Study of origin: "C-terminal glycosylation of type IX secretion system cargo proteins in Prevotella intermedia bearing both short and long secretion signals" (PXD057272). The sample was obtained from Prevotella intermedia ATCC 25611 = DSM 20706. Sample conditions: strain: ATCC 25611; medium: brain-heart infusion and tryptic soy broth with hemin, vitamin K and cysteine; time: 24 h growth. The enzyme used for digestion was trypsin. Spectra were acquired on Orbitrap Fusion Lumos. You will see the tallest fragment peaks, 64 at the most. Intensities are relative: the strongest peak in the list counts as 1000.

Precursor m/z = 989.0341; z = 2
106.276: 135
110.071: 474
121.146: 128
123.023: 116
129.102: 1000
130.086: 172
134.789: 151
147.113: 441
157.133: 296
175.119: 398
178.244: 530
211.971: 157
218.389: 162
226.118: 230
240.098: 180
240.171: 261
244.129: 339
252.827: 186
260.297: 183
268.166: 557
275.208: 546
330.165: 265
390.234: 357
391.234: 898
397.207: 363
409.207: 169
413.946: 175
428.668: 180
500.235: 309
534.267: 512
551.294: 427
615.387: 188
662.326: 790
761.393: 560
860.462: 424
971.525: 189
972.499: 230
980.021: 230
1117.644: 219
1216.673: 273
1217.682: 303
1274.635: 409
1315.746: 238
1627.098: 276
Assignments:
  147.113 y1 +K
  275.208 y2 +K
  390.234 y3 +D
  1216.673 y11
  1315.746 y12 +V
  268.166 b2 +(+26)-IQ
  397.207 b3 +E
  534.267 b4 +H
  662.326 b5 +Q
  761.393 b6 +V
  860.462 b7 +V
  1274.635 b11
  129.102 y1-18
  130.086 y1-17
  240.171 a2
  980.021 prec-18^2
  244.129 int(DK)
  110.071 Imm-H
  1217.682 y11 iso1
Match: (+26)-IQEHQVVEGEVISIDKK
Confidence: highly likely, 90%
Modified residues: an acetaldehyde adduct on the N-terminus
Error: -2.1 ppm
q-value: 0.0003
Precursor neutral mass: 1976.054 Da